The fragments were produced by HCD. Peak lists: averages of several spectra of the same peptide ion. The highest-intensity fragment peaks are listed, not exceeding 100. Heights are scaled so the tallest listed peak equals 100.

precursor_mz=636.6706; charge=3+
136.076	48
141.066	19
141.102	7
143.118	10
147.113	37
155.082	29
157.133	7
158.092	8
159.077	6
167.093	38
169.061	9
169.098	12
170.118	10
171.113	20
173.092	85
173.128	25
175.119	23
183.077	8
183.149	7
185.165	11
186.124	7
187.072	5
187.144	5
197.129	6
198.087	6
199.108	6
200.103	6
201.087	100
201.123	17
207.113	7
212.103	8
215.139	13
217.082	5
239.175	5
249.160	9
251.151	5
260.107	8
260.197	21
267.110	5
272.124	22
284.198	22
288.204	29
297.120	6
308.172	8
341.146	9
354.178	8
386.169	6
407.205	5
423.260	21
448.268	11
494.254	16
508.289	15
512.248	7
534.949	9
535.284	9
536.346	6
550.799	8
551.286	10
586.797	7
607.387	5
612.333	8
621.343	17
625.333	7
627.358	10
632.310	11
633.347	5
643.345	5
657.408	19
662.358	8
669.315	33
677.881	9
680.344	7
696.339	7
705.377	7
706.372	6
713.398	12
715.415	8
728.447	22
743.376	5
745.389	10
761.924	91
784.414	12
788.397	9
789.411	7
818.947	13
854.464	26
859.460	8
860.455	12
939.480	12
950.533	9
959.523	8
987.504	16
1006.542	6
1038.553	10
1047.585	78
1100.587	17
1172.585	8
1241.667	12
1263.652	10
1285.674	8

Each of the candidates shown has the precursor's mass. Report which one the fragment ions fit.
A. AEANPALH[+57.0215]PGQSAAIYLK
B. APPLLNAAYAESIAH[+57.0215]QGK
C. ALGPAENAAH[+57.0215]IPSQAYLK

A, namely AEANPALH[+57.0215]PGQSAAIYLK. For the b and y ions, the match counts are 18 for A, 2 for B and 4 for C.

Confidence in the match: 99%
Matched peaks: 136.076 = Imm-Y, 141.066 = SA-H2O internal, 141.102 = PA-CO internal, 147.113 = y1, 155.082 = PG internal, 159.077 = SA internal, 169.098 = PA internal, 173.092 = a2, 183.077 = b2-H2O, 201.087 = b2, 212.103 = NP internal, 260.197 = y2, 272.124 = b3, 308.172 = LH[+57.0215] internal, 354.178 = ANPA internal, 386.169 = b4, 423.260 = y3, 512.248 = PGQSAA internal, 536.346 = y4, 607.387 = y5, 612.333 = y11-H2O^2+, 621.343 = y11^2+, 677.881 = y12^2+, 713.398 = y13^2+, 743.376 = b15^2+, 761.924 = y14^2+, 818.947 = y15^2+, 854.464 = y16^2+, 950.533 = y9, 1047.585 = y10, 1241.667 = y11